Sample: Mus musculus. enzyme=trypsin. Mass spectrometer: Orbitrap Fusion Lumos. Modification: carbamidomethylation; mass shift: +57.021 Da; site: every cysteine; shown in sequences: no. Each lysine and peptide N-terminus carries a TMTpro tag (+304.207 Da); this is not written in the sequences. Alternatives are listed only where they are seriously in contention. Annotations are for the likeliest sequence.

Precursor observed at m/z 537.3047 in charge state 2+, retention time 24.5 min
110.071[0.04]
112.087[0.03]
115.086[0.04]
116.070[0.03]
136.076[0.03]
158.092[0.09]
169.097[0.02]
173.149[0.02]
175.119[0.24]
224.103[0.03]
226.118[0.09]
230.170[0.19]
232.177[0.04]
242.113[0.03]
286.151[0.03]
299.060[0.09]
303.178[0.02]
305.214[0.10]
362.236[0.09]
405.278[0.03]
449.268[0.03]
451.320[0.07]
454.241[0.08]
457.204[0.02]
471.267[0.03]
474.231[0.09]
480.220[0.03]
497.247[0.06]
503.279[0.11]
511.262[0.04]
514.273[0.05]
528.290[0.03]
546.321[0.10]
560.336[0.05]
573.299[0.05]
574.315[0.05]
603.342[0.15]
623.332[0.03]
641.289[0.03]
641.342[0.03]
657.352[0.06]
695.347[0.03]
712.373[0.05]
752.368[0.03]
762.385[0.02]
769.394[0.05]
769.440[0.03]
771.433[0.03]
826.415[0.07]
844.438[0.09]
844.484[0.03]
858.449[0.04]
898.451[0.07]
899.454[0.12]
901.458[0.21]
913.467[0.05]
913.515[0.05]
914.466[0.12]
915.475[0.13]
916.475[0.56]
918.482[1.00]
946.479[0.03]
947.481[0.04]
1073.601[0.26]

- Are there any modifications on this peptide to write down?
  No.

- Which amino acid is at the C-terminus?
  R (arginine).

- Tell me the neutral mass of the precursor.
  1072.595 Da; that is (m/z − 1.00728) times 2.

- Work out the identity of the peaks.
  Imm-R-NH3 112.087, y1-NH3+ 158.092, y1+ 175.119, y3-NH3+ 286.151, y3+ 303.178, cleaved tag 305.214, b1+ 362.236, y5-NH3+ 454.241, y5+ 471.267, y6-NH3+ 511.262, y6+ 528.290, b3+ 546.321, b4+ 603.342, y8-NH3+ 695.347, y8+ 712.373, b6+ 771.433, prec+ 1073.601

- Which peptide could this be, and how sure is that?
  GPSGPAGAR
Estimated confidence: firm

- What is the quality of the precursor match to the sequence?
  The computed m/z is 537.3048; the error is therefore -0.1 ppm.